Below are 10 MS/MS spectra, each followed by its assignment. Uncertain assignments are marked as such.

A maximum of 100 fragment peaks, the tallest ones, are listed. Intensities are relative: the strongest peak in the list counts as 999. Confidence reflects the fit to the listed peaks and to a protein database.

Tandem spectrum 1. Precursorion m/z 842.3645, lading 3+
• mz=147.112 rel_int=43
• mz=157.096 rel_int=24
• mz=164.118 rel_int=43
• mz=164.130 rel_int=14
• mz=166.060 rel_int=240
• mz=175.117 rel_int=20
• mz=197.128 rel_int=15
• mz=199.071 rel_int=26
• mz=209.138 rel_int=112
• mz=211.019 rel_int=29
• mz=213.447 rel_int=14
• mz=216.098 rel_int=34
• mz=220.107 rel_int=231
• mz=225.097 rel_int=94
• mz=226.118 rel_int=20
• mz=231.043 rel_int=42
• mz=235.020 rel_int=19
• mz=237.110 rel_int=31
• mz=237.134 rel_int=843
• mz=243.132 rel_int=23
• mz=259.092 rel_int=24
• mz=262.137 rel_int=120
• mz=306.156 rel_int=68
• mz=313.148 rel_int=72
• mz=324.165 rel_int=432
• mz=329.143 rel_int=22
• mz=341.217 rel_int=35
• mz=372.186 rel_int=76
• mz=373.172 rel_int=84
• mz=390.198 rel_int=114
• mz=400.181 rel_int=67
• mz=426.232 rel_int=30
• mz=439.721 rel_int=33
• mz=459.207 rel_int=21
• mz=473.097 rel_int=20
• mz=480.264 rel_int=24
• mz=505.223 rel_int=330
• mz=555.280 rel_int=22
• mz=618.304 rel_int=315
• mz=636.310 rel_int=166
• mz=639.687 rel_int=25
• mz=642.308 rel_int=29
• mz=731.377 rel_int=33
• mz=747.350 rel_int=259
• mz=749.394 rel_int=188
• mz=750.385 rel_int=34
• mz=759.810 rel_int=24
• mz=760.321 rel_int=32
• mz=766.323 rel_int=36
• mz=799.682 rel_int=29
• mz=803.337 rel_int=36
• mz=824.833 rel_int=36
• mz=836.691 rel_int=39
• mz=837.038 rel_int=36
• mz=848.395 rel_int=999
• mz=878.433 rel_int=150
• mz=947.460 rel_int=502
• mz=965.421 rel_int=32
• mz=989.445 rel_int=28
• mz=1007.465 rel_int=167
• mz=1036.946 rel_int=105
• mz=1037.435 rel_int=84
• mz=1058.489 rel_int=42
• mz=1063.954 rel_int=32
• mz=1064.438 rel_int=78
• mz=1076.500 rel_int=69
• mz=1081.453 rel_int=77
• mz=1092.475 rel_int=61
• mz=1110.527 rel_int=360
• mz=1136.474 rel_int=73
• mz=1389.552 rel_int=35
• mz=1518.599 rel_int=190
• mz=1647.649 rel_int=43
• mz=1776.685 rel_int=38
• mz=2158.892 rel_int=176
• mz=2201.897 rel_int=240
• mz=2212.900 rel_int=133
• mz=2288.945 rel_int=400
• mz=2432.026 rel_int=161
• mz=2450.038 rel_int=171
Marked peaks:
147.112,y1
209.138,a2
216.098,int SGA
225.097,int HS
237.134,b2
243.132,int LE
259.092,int EE
262.137,y2
306.156,b3-18
313.148,int PSGA
324.165,b3
329.143,int SPSG
372.186,y3-18
373.172,y3-17
390.198,y3
426.232,int PSGAL
439.721,b9^2
459.207,int TEID
505.223,y4
618.304,y5
636.310,b7
731.377,b8-18
747.350,y6
749.394,b8
759.810,y10^2
836.691,prec-17^3
848.395,y7
878.433,b9
947.460,y8
1007.465,b10
1110.527,y9
1136.474,y18-17^2
1518.599,y10
1647.649,y11
1776.685,y12
2201.897,y17
2288.945,y18
Top candidate: VHSPSGALEEC[+305.0682]YVTEIDQDK
Est. probability: 40%
Next best: none of these, 60%
Observed mass: 2524.072 Da

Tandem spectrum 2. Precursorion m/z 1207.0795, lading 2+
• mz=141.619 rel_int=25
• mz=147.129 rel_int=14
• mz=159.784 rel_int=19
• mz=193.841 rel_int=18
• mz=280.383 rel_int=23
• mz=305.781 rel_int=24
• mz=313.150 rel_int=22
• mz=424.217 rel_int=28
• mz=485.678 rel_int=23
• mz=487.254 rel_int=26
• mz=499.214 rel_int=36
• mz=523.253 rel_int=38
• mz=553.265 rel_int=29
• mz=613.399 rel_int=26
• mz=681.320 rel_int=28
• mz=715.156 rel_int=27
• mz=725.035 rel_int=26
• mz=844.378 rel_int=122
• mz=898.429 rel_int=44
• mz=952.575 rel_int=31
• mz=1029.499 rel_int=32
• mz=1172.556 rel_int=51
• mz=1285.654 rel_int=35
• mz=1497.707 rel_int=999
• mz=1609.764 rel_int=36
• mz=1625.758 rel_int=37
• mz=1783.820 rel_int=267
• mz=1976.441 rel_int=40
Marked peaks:
424.217,y3
499.214,b6-18
553.265,y4
681.320,y5
844.378,y6
898.429,b10-18
1172.556,y10
1285.654,y11
1497.707,y13
1625.758,y14
1783.820,y16
Top candidate: GDSVASLGTQPDLGSALYQENYK
Est. probability: 90%
Modifications: none | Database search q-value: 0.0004 | Protein's organism: Homo sapiens | Observed mass: 2412.144 Da | Order taken from the database: G1-L7, G8-T9, P11-D12, G14-L17, N21-K23

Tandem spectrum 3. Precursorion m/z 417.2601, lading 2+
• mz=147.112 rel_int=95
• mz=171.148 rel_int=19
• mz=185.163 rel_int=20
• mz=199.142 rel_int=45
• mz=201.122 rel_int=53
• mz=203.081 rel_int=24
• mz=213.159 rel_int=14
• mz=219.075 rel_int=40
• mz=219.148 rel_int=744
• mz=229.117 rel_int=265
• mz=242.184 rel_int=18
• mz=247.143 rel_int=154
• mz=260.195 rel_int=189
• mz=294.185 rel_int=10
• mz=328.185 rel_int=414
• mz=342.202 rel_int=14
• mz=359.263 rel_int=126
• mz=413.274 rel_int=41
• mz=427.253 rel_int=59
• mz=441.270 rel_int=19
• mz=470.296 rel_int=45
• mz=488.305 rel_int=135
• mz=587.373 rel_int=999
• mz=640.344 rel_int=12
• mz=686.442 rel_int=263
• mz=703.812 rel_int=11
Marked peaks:
147.112,y1
171.148,int VV-28
185.163,int VI-28
199.142,int VV
201.122,int VE-28
213.159,int VI
219.148,a2
229.117,int VE
242.184,y2-18
247.143,b2
260.195,y2
328.185,int VVE
342.202,int EVI
359.263,y3
427.253,int VVEV
441.270,int VEVI
470.296,y4-18
488.305,y4
587.373,y5
686.442,y6
Top candidate: FVVEVIK
Est. probability: 99%
Modifications: none | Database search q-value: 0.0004 | Protein's organism: Homo sapiens | Observed mass: 832.506 Da | Order taken from the database: none

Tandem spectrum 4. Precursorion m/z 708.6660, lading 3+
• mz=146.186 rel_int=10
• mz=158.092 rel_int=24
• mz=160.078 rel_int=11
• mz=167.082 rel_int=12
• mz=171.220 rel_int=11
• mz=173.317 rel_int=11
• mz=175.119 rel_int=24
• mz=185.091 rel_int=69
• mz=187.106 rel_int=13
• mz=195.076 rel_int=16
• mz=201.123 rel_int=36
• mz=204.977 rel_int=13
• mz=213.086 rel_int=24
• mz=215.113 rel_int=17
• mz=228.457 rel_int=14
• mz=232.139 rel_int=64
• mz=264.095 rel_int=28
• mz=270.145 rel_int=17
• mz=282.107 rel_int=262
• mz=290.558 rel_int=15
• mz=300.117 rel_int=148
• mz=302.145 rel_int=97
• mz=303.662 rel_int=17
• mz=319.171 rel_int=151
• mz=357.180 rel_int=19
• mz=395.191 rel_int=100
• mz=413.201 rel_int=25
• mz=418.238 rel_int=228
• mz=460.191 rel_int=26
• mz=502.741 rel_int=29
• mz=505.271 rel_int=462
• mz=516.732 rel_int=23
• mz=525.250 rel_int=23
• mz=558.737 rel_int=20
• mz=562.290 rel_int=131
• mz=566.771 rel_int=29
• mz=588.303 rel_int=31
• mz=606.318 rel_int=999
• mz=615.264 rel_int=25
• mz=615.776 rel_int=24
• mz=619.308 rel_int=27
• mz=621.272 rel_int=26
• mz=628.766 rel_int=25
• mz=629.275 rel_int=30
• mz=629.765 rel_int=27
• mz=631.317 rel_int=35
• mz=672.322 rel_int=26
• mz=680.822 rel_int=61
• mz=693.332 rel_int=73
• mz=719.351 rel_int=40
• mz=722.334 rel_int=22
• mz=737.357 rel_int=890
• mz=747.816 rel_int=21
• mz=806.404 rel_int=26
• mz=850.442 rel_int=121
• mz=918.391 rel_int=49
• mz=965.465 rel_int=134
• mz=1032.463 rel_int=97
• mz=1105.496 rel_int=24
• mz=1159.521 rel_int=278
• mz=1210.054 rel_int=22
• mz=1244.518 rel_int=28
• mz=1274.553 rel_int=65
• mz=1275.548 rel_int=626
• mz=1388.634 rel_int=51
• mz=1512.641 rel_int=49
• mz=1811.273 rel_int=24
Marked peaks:
158.092,y1-17
175.119,y1
185.091,a2
187.106,int SV
195.076,b2-18
201.123,int SL
213.086,b2
215.113,y2-17
232.139,y2
282.107,b3-18
300.117,b3
302.145,y3-17
303.662,y6^2
319.171,y3
395.191,b4-18
413.201,b4
418.238,y4
505.271,y5
588.303,y6-18
606.318,y6
719.351,y7-18
737.357,y7
850.442,y8
965.465,y9
1159.521,b10
1274.553,b11
Top candidate: DPSLPLLELQDIMTSVSGR plus an iron(III) ion in place of three protons (+52.911 Da), site not determined
Est. probability: 90%
Protein's organism: Homo sapiens | Observed mass: 2122.976 Da

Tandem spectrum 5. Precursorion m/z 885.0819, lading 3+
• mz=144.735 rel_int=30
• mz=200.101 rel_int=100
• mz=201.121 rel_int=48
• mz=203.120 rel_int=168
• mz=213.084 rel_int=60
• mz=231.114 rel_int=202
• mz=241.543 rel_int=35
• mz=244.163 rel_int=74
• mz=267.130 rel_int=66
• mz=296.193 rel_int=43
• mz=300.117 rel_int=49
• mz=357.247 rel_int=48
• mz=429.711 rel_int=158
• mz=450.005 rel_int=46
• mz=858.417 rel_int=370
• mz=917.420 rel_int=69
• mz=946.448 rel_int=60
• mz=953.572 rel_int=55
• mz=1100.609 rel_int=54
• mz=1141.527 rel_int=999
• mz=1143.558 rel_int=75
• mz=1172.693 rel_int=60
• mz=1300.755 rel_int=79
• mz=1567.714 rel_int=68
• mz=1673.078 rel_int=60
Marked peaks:
203.120,a2
231.114,b2
300.117,int SPD
429.711,y8^2
858.417,y8
1141.527,y11
Top candidate: MVMPSWFDLM[Oxidation]GLSPDAPEDEAGIK isolated at M+1
Est. probability: 30%
Next best: MVM[Oxidation]PSWFDLMGLSPDAPEDEAGIK isolated at M+1, 15%; MVMPSW[Oxidation]FDLMGLSPDAPEDEAGIK isolated at M+1, 10%; none of these, 45%
Positional isomers that this scan does not fully resolve.
Observed mass: 2652.224 Da (M+1 peak)

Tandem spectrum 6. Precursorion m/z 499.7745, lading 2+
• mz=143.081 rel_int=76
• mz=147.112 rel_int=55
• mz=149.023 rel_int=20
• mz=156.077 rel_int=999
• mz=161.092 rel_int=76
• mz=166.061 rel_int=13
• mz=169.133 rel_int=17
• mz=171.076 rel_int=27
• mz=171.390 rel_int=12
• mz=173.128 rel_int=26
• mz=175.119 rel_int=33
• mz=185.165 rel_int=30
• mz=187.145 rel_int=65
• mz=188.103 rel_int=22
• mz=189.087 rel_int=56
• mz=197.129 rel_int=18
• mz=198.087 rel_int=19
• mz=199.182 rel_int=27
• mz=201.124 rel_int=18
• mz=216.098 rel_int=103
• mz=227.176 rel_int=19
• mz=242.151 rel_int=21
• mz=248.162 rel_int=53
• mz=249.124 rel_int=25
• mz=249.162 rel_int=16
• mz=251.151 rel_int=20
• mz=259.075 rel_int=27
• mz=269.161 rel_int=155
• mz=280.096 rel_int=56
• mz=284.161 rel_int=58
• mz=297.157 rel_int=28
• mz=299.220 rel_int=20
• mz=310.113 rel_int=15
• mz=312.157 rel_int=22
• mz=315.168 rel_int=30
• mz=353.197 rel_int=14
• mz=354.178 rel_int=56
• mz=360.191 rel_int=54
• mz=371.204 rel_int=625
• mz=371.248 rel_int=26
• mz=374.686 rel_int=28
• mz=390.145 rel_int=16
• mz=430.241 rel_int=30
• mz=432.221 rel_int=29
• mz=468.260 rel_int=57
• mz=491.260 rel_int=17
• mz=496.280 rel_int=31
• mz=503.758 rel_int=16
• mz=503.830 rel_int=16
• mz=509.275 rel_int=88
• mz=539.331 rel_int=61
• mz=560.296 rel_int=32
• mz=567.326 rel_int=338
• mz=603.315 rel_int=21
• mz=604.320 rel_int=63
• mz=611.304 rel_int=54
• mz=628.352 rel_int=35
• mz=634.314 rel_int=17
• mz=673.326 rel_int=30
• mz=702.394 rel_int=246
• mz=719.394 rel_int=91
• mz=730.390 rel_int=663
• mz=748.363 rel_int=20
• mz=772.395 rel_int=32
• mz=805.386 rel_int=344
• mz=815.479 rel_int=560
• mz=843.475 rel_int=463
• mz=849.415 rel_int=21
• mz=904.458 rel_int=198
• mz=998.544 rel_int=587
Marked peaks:
156.077,y1
169.133,int PV-28
197.129,int PV
251.151,y2-18
269.161,y2
312.157,int VDP
353.197,b3-18
354.178,b3-17
360.191,int PVY
371.204,b3
432.221,y3
468.260,b4
491.260,prec-17^2
539.331,a5
567.326,b5
628.352,y5
702.394,a6
730.390,b6
815.479,a7
843.475,b7
998.544,prec
Top candidate: RVDPVYIH
Est. probability: 95%
Modifications: none | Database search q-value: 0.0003 | Protein's organism: Homo sapiens | Observed mass: 997.534 Da | Order taken from the database: R1-D3

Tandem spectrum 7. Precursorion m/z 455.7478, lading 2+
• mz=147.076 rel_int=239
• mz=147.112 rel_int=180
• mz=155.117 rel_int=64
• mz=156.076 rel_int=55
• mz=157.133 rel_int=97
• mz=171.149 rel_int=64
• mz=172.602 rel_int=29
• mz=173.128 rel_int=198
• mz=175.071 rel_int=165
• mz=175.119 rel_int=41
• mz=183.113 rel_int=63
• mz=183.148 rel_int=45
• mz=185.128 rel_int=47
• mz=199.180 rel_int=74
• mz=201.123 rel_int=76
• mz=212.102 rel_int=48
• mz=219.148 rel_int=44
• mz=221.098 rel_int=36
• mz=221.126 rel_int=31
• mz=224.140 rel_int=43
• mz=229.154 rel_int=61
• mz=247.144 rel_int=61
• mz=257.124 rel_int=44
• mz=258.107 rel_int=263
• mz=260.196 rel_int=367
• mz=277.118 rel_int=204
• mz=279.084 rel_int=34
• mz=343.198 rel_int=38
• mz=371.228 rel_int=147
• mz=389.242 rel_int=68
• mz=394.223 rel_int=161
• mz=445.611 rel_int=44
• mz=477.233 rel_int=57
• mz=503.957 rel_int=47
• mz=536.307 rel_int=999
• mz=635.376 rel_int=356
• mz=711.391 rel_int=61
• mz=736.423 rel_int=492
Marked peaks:
147.076,a2
147.112,y1
173.128,int TV-28
175.071,b2
183.113,int TV-18
201.123,int TV
219.148,int VF-28
247.144,int VF
258.107,b3-18
260.196,y2
277.118,int FE
371.228,y3-18
389.242,y3
477.233,int TVFE
536.307,y4
635.376,y5
736.423,y6
Top candidate: SSTVFELK
Est. probability: 99%
Modifications: none | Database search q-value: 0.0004 | Protein's organism: Homo sapiens | Observed mass: 909.481 Da | Order taken from the database: none

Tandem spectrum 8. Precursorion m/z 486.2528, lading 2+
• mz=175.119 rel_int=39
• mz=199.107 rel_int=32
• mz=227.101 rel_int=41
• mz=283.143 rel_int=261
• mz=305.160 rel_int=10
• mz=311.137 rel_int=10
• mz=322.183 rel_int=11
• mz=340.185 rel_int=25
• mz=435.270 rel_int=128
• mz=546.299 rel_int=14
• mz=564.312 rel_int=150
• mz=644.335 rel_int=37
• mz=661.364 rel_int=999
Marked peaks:
175.119,y1
199.107,int PE-28
227.101,int PE
283.143,a2
305.160,y2-17
311.137,b2
322.183,y2
340.185,int PEL
435.270,y3
546.299,y4-18
564.312,y4
644.335,y5-17
661.364,y5
Top candidate: FYPELFR
Est. probability: 99%
Modifications: none | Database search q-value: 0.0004 | Protein's organism: Bos taurus | Observed mass: 970.491 Da | Order taken from the database: F1-Y2

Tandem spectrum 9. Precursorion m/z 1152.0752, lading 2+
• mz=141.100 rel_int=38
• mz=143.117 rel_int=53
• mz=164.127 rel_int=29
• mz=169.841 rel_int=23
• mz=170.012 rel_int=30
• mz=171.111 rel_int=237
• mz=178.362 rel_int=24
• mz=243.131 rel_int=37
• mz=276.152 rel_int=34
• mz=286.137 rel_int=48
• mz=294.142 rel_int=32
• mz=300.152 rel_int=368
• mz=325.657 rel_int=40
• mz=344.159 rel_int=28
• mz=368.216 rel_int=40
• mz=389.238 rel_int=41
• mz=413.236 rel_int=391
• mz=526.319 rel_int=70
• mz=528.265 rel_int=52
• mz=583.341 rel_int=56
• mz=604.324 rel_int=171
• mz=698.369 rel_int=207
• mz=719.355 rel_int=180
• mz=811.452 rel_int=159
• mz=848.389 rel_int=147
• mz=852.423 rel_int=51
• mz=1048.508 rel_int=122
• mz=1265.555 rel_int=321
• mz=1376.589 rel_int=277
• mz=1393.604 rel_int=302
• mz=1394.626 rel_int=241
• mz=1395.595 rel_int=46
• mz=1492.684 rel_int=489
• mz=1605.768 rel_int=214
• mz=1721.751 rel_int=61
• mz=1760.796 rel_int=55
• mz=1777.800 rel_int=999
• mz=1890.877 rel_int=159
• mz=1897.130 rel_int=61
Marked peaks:
143.117,a2
171.111,b2
243.131,int EL
276.152,y2
286.137,int LGD
300.152,b3
389.238,y3
413.236,b4
526.319,b5
583.341,b6
604.324,y5
698.369,b7
719.355,y6
811.452,b8
848.389,y7
1048.508,y9
1265.555,y11
1376.589,y12-17
1393.604,y12
1492.684,y13
1605.768,y14
1760.796,y16-17
1777.800,y16
1890.877,y17
Top candidate: AVELLGDIVQNCSLEDSQIEK
Est. probability: 90%
Protein's organism: Homo sapiens | Observed mass: 2302.136 Da

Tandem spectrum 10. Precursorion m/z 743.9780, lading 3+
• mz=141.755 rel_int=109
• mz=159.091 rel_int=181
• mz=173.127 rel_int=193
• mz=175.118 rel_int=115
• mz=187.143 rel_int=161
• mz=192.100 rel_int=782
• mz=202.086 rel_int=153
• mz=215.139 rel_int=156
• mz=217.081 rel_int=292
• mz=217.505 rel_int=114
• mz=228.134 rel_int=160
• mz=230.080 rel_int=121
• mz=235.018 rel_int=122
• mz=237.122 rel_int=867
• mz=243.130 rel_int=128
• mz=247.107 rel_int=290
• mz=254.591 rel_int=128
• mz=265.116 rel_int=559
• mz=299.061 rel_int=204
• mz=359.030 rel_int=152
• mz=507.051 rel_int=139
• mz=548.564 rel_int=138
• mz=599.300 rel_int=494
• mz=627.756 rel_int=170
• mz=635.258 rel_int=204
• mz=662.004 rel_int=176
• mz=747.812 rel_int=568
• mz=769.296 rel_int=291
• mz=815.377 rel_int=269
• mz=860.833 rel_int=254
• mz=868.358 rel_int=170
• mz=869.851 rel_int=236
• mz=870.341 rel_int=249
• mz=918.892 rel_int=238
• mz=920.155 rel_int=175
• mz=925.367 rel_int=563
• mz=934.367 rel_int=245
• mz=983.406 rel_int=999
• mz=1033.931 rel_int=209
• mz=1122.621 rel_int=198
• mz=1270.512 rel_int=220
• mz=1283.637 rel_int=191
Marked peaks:
159.091,W immonium
175.118,y1
217.081,int ES
228.134,int VQ
237.122,a2
247.107,b2-18
265.116,b2
747.812,y10^2
769.296,y4
860.833,y12-18^2
868.358,y5
869.851,y12^2
925.367,y13-17^2
983.406,y14^2
1033.931,y15^2
1270.512,y8
Top candidate: YTVQDESHSEWVSC[+305.0682]VR
Est. probability: 40%
Next best: none of these, 60%
Observed mass: 2228.912 Da

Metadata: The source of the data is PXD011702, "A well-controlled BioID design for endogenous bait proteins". Sample species: Homo sapiens. The study develops a BioID proximity-labelling design for endogenous p53 in which a T2A-BirA* module is knocked into the TP53 locus and a base editor converts T2A cleavage into a p53-BirA* fusion, giving isogenic control and bait populations. Endogenous-design samples are compared with forced overexpression of p53-BirA* and parental controls by label-free quantification after doxorubicin treatment, in biological triplicate. The peptides result from digestion with trypsin. These spectra were measured on Q Exactive. Fragments with a clear isotope pattern were recalculated as singly charged ions.